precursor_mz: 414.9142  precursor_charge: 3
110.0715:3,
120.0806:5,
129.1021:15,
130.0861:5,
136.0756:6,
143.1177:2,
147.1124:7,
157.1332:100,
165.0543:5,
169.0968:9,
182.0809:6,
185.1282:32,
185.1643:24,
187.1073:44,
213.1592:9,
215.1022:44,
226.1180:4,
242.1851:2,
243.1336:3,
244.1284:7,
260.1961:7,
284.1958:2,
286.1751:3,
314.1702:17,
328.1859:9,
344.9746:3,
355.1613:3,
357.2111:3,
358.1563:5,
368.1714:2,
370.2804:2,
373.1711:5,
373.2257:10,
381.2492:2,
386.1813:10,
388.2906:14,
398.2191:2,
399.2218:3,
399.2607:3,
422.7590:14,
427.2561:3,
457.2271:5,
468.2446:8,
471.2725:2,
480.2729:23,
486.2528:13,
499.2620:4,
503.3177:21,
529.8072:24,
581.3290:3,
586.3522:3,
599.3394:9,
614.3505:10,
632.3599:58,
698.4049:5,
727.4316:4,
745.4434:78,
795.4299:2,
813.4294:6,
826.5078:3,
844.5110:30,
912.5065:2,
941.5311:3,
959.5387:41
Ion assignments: y1-H2O = 129.1021, y1-NH3 = 130.0861, y1 = 147.1124, a2 = 157.1332, b2 = 185.1282, int. LV-CO = 185.1643, int. VD-CO = 187.1073, int. LV = 213.1592, int. VD = 215.1022, y2-H2O = 242.1851, int. LE = 243.1336, int. DK = 244.1284, y2 = 260.1961, b3 = 284.1958, int. VDV = 314.1702, int. LVD = 328.1859, int. EDK-H2O = 355.1613, int. DKL = 357.2111, y3-H2O = 370.2804, int. EDK = 373.1711, y6++ = 373.2257, y3 = 388.2906, b4 = 399.2218, y7++ = 422.7590, int. LVDV = 427.2561, int. DVLE = 457.2271, y8-H2O++ = 471.2725, y8++ = 480.2729, int. LEDK = 486.2528, y4 = 503.3177, y9++ = 529.8072, y10++ = 586.3522, y5-H2O = 614.3505, y5 = 632.3599, y6-H2O = 727.4316, y6 = 745.4434, y7-H2O = 826.5078, y7 = 844.5110, y8-H2O = 941.5311, y8 = 959.5387
ID: ALVDVLEDKLK (50%) / ALVDVIEDKLK (50%)

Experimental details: Organism of origin: Homo sapiens. The experiment used HCD for fragmentation.